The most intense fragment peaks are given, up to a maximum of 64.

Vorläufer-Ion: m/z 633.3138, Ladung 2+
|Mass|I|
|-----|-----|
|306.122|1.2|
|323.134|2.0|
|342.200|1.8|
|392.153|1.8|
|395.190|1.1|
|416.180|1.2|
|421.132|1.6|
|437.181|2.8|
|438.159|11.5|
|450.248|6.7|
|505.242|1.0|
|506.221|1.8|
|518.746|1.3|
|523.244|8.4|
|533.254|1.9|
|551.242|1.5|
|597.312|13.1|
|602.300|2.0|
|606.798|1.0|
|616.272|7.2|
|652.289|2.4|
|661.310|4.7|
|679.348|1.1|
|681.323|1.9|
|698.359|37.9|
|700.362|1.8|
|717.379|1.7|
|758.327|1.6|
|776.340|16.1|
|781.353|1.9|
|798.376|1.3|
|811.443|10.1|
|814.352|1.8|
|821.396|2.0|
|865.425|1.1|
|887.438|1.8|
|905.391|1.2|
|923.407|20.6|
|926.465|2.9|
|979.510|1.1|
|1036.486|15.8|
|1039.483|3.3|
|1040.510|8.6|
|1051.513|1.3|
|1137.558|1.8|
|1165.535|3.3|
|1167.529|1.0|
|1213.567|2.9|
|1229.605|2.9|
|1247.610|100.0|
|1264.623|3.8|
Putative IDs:
#1 QPNDITFFQR (99%)
PTMs: none; Chemical formula: C57H84N16O17; Explained intensity: 31%; Backbone bonds with an ion: 7 of 9; Precursor neutral mass: 1264.613 Da
Assignments:
m/z 323.13: b3-17
m/z 437.18: b4-18
m/z 438.16: b4-17
m/z 450.25: y3
m/z 551.24: b5-17
m/z 597.31: y4
m/z 652.29: b6-17
m/z 698.36: y5
m/z 798.38: b7-18
m/z 811.44: y6
m/z 926.47: y7
m/z 1040.51: y8
m/z 1137.56: y9
Likely co-fragmented peptide: VELFDEEVER (2+, m/z 632.80): b3 342.20, y5 661.31, y6 776.34, y7 923.41, y8 1036.49, y9 1165.54

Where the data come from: The enzyme used for digestion was trypsin. Tandem mass spectra were obtained on timsTOF Pro.